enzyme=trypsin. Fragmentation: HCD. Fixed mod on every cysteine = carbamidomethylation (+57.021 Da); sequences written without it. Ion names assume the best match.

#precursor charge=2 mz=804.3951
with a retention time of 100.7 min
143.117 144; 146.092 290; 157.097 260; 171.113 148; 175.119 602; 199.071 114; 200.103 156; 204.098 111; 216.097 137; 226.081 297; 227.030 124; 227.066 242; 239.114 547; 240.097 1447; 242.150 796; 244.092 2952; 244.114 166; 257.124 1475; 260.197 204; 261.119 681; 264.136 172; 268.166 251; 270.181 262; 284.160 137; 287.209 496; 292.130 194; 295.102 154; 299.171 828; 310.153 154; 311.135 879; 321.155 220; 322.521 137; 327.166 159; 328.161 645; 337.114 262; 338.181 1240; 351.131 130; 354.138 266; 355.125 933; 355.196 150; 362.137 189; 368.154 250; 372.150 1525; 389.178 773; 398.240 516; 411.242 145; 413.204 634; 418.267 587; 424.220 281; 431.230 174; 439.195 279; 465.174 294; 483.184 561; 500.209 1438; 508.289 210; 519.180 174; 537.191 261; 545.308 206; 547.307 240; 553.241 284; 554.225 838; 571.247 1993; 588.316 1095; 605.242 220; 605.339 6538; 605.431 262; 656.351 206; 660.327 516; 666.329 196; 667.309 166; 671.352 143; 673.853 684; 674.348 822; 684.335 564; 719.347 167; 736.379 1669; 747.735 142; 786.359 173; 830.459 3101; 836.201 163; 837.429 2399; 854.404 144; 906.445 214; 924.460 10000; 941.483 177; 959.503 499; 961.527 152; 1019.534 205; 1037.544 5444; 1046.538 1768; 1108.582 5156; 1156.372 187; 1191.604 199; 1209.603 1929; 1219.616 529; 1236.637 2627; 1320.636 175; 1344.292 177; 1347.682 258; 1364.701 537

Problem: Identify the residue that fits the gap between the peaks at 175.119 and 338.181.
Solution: The difference is 163.062, which corresponds to tyrosine (Y), residue mass 163.063.

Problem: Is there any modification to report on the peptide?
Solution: None to report.

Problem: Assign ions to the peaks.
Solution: 143.117 -> internal GI-CO, 171.113 -> internal GI, 175.119 -> y1, 200.103 -> internal QA, 216.097 -> a2, 226.081 -> b2-H2O, 227.066 -> b2-NH3, 244.092 -> b2, 257.124 -> internal QQ, 268.166 -> internal PGI, 321.155 -> y2-NH3, 328.161 -> internal QQA, 338.181 -> y2, 354.138 -> b3-H2O, 355.125 -> b3-NH3, 372.150 -> b3, 431.230 -> internal PGIY, 483.184 -> b4-NH3, 500.209 -> b4, 508.289 -> y4, 553.241 -> b5-H2O, 554.225 -> b5-NH3, 571.247 -> b5, 588.316 -> y5-NH3, 605.339 -> y5, 667.309 -> b6-NH3, 673.853 -> y12-H2O++, 674.348 -> y12-H2O++ 13C, 684.335 -> b6, 719.347 -> y6-NH3, 736.379 -> y6, 837.429 -> y7, 854.404 -> b8-H2O, 906.445 -> y8-H2O, 924.460 -> y8, 1019.534 -> y9-H2O, 1037.544 -> y9, 1108.582 -> y10, 1219.616 -> y11-NH3, 1236.637 -> y11, 1347.682 -> y12-NH3, 1364.701 -> y12

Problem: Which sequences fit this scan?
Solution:
1. DQQQAISTMPGIYR [high]
Likely also present: VGLQYSEPSVESALK, charge 2, m/z 803.92; its peaks: 157.097 -> b2, 260.197 -> y2, 270.181 -> b3, 398.240 -> b4, 418.267 -> y4, 547.307 -> y5, 830.459 -> y8, 959.503 -> y9, 1046.538 -> y10, 1209.603 -> y11